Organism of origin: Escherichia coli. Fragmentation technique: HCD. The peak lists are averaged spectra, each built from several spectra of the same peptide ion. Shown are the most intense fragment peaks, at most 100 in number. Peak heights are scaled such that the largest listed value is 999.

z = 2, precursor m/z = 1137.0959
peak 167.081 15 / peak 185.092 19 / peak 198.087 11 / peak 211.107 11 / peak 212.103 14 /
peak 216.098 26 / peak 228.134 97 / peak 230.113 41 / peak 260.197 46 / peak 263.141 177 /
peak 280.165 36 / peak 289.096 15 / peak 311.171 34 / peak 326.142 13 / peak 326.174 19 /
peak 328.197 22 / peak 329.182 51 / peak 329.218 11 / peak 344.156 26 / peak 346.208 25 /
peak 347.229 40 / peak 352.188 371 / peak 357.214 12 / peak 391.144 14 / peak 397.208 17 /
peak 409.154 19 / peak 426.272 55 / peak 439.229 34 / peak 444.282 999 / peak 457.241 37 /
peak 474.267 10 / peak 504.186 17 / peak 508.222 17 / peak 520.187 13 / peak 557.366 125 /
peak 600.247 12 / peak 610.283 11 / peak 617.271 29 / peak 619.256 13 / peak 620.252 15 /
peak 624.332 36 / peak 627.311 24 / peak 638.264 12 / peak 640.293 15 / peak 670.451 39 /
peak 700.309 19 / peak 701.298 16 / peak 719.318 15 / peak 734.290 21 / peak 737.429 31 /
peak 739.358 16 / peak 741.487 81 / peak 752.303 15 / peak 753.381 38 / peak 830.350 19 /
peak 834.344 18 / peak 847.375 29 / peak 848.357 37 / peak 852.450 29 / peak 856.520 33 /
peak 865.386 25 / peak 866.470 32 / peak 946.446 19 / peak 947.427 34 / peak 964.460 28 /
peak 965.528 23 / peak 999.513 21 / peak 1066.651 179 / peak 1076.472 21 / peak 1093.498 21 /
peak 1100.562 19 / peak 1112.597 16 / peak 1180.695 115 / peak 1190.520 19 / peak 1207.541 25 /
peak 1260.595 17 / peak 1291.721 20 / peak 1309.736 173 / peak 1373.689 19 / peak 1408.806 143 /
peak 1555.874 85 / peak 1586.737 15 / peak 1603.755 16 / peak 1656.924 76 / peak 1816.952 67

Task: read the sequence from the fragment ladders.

The 2+ precursor at m/z 1137.0959 corresponds to a neutral mass of 2272.177 Da.

y ladder from the C-terminus, baseline water + proton = 19.018:
y2 260.197: +241.179 = possibly K + L/I
y3 347.229: +87.032 = S
y4 444.282: +97.053 = P
y5 557.366: +113.084 = L/I
y6 670.451: +113.085 = L/I
y7 741.487: +71.036 = A
y8 856.520: +115.033 = D
y10 1066.651: +210.131 = possibly L/I + P
y11 1180.695: +114.044 = N
y12 1309.736: +129.041 = E
y13 1408.806: +99.070 = V
y14 1555.874: +147.068 = F
y15 1656.924: +101.050 = T
y ion 1816.952: +160.028 = possibly C + G
The gap from the last y ion to the whole peptide (MH+) is 456.23, which corresponds to an unassigned stretch

Reading the b ions from the N-terminus, with a proton (1.007) as the start:
b2 228.134: +227.127 = possibly A + R, or L/I + N, or Q + V
b3 329.182: +101.048 = T
b4 457.241: +128.059 = Q
b ion 617.271: +160.030 = possibly C + G
b ion 865.386: +248.115 = possibly F + T
b ion 964.460: +99.074 = V
b ion 1093.498: +129.038 = E
b ion 1207.541: +114.043 = N
b ion 1603.755: +396.214 = an unassigned stretch

From these steps alone: <gap 227.127>TQ<gap 160.030>TFVEN<gap 210.131>DALLPS<gap 241.179>. L stands for leucine or isoleucine, which have the same mass.

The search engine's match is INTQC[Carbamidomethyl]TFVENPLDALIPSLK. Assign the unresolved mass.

227.127 = IN (calculated 227.127)
160.030 = C[Carbamidomethyl] (calculated 160.031)
210.131 = PL (calculated 210.137)
241.179 = LK (calculated 241.179)
The whole peptide comes to 2272.177 Da, against 2272.177 measured.

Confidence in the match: confident
Explained peaks: y2 = 260.197, y3 = 347.229, y4 = 444.282, y5 = 557.366, y6 = 670.451, y7 = 741.487, y8 = 856.520, y10 = 1066.651, y11 = 1180.695, y12 = 1309.736, y13 = 1408.806, y14 = 1555.874, y15 = 1656.924, y16 = 1816.952, b2 = 228.134, b3 = 329.182, b4 = 457.241, b5 = 617.271, b7 = 865.386, b8 = 964.460, b9 = 1093.498, b10 = 1207.541, b14 = 1603.755, y3-H2O = 329.218, y4-H2O = 426.272, y12-H2O = 1291.721, b2-NH3 = 211.107, b3-H2O = 311.171, b4-H2O = 439.229, b5-NH3 = 600.247, b6-H2O = 700.309, b6-NH3 = 701.298, b7-H2O = 847.375, b7-NH3 = 848.357, b8-H2O = 946.446, b8-NH3 = 947.427, b9-NH3 = 1076.472, b10-NH3 = 1190.520, int PS-H2O = 167.081, int PS = 185.092, int NT-H2O = 198.087, int NP = 212.103, int NT = 216.098, int TQ = 230.113, int QC[Carbamidomethyl] = 289.096, int NTQ-H2O = 326.142, int PLD = 326.174, int NTQ = 344.156, int C[Carbamidomethyl]TF-H2O = 391.144, int PLDA = 397.208, int C[Carbamidomethyl]TF = 409.154, int NTQC[Carbamidomethyl] = 504.186, int C[Carbamidomethyl]TFV = 508.222